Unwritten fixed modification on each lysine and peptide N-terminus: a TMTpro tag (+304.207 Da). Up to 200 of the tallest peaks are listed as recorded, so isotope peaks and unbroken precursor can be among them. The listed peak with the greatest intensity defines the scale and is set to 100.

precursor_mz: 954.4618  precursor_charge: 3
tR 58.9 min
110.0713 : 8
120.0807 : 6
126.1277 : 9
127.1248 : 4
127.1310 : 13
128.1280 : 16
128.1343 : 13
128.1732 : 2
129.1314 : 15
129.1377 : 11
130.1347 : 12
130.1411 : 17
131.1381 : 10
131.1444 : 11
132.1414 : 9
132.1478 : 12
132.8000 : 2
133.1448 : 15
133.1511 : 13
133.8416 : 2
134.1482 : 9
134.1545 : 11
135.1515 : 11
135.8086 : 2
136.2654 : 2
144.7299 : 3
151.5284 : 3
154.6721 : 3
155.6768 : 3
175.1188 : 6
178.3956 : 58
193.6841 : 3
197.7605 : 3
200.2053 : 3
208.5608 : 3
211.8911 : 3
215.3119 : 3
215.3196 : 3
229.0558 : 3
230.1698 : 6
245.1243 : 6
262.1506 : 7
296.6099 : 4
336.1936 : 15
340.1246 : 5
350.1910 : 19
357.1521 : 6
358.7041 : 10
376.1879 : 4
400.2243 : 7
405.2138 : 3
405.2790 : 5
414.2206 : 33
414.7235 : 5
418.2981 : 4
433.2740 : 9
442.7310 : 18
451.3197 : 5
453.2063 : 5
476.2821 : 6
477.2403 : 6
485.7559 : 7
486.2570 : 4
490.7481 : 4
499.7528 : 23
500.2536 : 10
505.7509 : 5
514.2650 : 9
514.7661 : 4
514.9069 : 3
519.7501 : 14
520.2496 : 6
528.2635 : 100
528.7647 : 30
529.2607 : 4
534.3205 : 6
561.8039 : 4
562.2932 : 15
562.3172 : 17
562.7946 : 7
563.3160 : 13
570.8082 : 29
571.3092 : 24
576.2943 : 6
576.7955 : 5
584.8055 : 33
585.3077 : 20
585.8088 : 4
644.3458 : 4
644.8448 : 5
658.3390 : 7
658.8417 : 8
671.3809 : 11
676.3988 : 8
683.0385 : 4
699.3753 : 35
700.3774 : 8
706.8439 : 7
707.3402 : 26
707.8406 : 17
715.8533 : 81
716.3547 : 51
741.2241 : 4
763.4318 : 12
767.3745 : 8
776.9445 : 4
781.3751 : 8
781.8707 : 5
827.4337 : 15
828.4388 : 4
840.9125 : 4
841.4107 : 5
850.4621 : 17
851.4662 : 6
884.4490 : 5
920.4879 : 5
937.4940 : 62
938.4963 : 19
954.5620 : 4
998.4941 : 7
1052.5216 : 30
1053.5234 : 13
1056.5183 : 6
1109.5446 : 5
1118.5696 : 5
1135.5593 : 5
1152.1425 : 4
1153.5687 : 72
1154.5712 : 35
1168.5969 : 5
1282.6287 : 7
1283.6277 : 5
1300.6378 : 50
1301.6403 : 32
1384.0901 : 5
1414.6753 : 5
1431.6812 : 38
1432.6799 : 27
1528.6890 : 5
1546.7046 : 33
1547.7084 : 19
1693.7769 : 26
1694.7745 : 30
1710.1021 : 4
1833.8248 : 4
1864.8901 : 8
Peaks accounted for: 175.1188 = y1, 262.1506 = y2, 476.2821 = y4, 676.3988 = y6, 763.4318 = y7, 850.4621 = y8, 937.4940 = y9, 1052.5216 = y10, 1153.5687 = y11, 1300.6378 = y12, 1431.6812 = y13, 1546.7046 = y14, 1693.7769 = y15, 433.2740 = b1, 562.3172 = b2, 699.3753 = b3, 350.1910 = b3++, 827.4337 = b4, 414.2206 = b4++, 884.4490 = b5, 442.7310 = b5++, 998.4941 = b6, 499.7528 = b6++, 528.2635 = b7++, 1168.5969 = b8, 584.8055 = b8++, 658.3390 = b9++, 715.8533 = b10++, 781.3751 = b11++, 245.1243 = y2-NH3, 1135.5593 = y11-H2O, 1282.6287 = y12-H2O, 1528.6890 = y14-H2O, 405.2138 = b4-H2O++, 490.7481 = b6-H2O++, 519.7501 = b7-NH3++, 576.2943 = b8-NH3++, 706.8439 = b10-H2O++, 707.3402 = b10-NH3++, 405.2790 = a1, 534.3205 = a2, 671.3809 = a3, 357.1521 = int. QGNG, 376.1879 = int. LFD, 110.0713 = imm H, 120.0807 = imm F, 126.1277 = reporter, 127.1248 = reporter, 127.1310 = reporter, 128.1280 = reporter, 128.1343 = reporter, 129.1314 = reporter, 129.1377 = reporter, 130.1347 = reporter, 130.1411 = reporter, 131.1381 = reporter, 131.1444 = reporter, 132.1414 = reporter, 132.1478 = reporter, 133.1448 = reporter, 133.1511 = reporter, 134.1482 = reporter, 134.1545 = reporter, 135.1515 = reporter, 414.7235 = b4++ isotope, 500.2536 = b6++ isotope, 520.2496 = b7-NH3++ isotope, 528.7647 = b7++ isotope, 563.3160 = b2 isotope, 576.7955 = b8-NH3++ isotope, 585.3077 = b8++ isotope, 585.8088 = b8++ 2nd isotope, 658.8417 = b9++ isotope, 700.3774 = b3 isotope, 707.8406 = b10-NH3++ isotope, 716.3547 = b10++ isotope, 781.8707 = b11++ isotope, 828.4388 = b4 isotope, 851.4662 = y8 isotope, 938.4963 = y9 isotope, 1053.5234 = y10 isotope, 1154.5712 = y11 isotope, 1283.6277 = y12-H2O isotope, 1301.6403 = y12 isotope, 1432.6799 = y13 isotope, 1547.7084 = y14 isotope, 1694.7745 = y15 isotope
First choice: QEHQGNGLFDMFTDSSSISTLSR (99%)
Modifications: only the fixed ones; Calculated mass: 2860.3622 Da; Error: +0.5 ppm; Explained intensity: 80%; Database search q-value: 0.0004; From protein: Transcriptional activator HAA1 (HAA1, Q12753); Protein positions: 380-402; Organism: Saccharomyces cerevisiae; Order taken from the database: I18-S19, T20-L21

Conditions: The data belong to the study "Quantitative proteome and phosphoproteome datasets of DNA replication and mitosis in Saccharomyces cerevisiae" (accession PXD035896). Source organism: Saccharomyces cerevisiae. Experimental condition: strain: W303; material: cells; genotype: wild type; medium: YEPD (yeast extract, peptone, glucose); method: TMT isobaric labelling. Digest: trypsin. Dissociation method: HCD.